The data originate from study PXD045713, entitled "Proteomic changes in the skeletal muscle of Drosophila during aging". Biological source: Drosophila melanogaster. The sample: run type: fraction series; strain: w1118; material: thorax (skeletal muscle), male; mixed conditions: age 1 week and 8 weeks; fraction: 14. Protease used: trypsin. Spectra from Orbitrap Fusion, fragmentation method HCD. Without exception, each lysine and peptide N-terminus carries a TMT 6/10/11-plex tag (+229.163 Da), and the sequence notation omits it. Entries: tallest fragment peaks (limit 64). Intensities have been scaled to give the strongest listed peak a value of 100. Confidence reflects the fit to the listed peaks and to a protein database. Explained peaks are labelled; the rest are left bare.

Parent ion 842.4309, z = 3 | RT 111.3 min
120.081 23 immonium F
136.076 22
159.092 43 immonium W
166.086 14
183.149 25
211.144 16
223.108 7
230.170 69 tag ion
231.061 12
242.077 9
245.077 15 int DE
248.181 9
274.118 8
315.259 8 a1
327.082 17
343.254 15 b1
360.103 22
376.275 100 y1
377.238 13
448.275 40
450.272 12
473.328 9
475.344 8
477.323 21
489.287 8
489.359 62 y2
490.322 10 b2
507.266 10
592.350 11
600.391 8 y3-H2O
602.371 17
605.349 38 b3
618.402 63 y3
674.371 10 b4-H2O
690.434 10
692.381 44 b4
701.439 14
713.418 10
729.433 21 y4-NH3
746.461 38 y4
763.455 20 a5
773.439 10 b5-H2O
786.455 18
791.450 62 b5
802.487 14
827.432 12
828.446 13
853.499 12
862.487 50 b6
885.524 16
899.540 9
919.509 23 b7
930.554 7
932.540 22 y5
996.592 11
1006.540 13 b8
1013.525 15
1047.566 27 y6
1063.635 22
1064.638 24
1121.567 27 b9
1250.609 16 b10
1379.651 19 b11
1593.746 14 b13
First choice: LFDSVAGSDEEVDWQELK [near certain]
Modified residues: only the fixed ones | Elemental formula: C107[13C]8H175N23[15N]2O38 | Explained intensity: 63% | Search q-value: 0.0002 | Protein match: Calpain-B (CalpB, Q9VT65) | Location: 762-779 | Neutral mass: 2524.271 Da | Residues the ladder does not order: none